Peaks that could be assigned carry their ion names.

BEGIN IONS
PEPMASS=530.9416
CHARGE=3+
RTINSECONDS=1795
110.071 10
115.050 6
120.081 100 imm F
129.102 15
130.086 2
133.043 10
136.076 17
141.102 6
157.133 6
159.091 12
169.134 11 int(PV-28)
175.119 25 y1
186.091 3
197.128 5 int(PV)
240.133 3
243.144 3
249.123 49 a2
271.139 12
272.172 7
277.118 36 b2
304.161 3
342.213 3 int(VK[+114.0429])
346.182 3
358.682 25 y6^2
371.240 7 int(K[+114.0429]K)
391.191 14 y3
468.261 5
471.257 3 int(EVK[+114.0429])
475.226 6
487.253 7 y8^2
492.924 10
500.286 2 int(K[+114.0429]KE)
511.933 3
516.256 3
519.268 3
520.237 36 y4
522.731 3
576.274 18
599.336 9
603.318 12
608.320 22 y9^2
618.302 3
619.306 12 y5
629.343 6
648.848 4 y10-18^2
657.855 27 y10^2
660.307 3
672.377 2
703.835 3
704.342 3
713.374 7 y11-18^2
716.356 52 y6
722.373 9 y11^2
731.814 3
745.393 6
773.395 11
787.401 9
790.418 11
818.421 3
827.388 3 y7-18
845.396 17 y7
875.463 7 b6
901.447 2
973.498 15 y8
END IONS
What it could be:
* FEVK[+114.0429]KEPVETDR (prob. 0.98)
Calculated monoisotopic mass: 1589.8049 Da
Error: -1.2 ppm
Bonds covered: 10 of 11
From protein: Transcription factor Maf (Maf, P54843)
Location: 30-41
Taxon: Mus musculus

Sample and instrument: Organism(s): Mus musculus. The sample: material: macrophages; treatment: interleukin-4; extract: K-ε-GG ubiquitin remnant peptide enrichment. The protease here was trypsin. Spectra were recorded on Q Exactive using HCD fragmentation.